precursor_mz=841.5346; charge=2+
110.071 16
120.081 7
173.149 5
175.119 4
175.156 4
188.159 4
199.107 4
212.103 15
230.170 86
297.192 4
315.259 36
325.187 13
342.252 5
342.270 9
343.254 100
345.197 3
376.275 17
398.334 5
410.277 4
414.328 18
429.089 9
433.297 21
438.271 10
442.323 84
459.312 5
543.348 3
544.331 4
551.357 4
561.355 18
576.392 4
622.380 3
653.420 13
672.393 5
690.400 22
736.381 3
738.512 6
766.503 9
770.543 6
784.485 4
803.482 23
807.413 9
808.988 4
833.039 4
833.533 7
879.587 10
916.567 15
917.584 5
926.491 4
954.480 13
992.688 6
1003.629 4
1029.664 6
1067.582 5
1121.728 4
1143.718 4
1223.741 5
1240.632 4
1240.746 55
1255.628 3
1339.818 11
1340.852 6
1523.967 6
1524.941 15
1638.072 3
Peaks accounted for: 376.275 = y1 +K(+229.16) | 433.297 = y2 +G | 561.355 = y3 +Q | 690.400 = y4 +E | 803.482 = y5 +L | 916.567 = y6 +L | 1240.746 = y9 +PNI | 1339.818 = y10 +V | 343.254 = b1 +(+229.16)-I | 442.323 = b2 +V | 653.420 = b4 +PN | 766.503 = b5 +I | 879.587 = b6 +L | 543.348 = y3-H2O | 544.331 = y3-NH3 | 672.393 = y4-H2O | 315.259 = a1 | 414.328 = a2 | 738.512 = a5 | 212.103 = int PN | 325.187 = int PNI | 438.271 = int PNIL | 551.357 = int PNILL | 230.170 = cleaved tag
Candidate: (+229.16)-IVPNILLEQGK(+229.16) (very strong, 99%)
Modifications: a TMT 6/10/11-plex tag on the N-terminus and a TMT 6/10/11-plex tag on K11; Calculated monoisotopic mass: 1681.0544 Da; Explained intensity: 73%; Bond coverage: 9 of 10; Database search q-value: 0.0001

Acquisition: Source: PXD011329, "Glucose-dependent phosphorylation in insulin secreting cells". Derived from Rattus norvegicus. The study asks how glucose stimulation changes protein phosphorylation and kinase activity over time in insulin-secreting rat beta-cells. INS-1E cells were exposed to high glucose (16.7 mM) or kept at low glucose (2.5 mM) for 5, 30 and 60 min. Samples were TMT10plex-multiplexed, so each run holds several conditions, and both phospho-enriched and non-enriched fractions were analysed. The sample: strain: INS-1E; material: cell lysate; medium: Krebs-Ringer bicarbonate HEPES buffer; multiplexed conditions: high glucose 16.7 mM and low glucose 2.5 mM at 5, 30 and 60 min. enzyme=trypsin. The instrument was LTQ Orbitrap Elite.